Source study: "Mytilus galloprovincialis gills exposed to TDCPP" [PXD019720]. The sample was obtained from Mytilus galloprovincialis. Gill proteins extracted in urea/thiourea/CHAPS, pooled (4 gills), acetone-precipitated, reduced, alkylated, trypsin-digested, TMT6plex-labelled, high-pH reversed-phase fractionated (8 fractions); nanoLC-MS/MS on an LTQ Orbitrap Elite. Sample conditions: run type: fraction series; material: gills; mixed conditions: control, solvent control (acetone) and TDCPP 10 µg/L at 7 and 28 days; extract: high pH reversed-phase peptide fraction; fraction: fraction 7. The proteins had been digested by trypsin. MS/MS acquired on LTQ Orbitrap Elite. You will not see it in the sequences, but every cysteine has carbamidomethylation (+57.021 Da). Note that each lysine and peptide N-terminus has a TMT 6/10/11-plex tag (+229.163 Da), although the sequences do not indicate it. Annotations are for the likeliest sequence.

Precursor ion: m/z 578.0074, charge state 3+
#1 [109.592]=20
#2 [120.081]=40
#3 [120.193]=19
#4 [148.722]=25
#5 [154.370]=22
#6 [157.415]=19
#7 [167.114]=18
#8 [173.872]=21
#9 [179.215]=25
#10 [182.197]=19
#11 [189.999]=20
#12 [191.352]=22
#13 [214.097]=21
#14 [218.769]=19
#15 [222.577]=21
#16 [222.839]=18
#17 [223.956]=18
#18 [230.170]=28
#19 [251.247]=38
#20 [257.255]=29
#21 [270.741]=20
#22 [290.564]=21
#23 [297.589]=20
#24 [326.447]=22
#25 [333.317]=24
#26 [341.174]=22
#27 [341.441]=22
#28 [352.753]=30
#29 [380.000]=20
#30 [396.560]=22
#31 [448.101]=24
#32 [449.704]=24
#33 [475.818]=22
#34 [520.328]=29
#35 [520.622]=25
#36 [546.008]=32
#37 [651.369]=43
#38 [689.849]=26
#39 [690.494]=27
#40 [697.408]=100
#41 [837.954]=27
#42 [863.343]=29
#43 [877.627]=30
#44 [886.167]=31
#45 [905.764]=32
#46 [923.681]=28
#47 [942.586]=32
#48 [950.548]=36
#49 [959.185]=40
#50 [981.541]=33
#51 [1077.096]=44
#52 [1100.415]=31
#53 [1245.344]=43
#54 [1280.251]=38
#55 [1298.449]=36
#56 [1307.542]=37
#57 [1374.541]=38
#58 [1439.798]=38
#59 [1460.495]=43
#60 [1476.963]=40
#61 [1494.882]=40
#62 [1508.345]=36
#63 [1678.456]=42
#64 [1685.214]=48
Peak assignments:
m/z 520.328: y3
m/z 651.369: y4
m/z 697.408: b5
m/z 950.548: b8-H2O
m/z 230.170: whole tag
Sequence: APIGELASIMGSK - high, 90%
PTMs: only the fixed ones; Molecular formula: C71[13C]8H136N16[15N]2O22S; Monoisotopic mass: 1731.0006 Da; Error: -0.2 ppm; Explained intensity: 12%; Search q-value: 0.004; From protein: Uncharacterized protein (MGAL_10B080878, A0A8B6C591); Location: 488-500; Protein's organism: Mytilus galloprovincialis; Precursor neutral mass: 1731.000 Da; Residues whose order the peaks leave open: A1-E5, L6-I9, G11-K13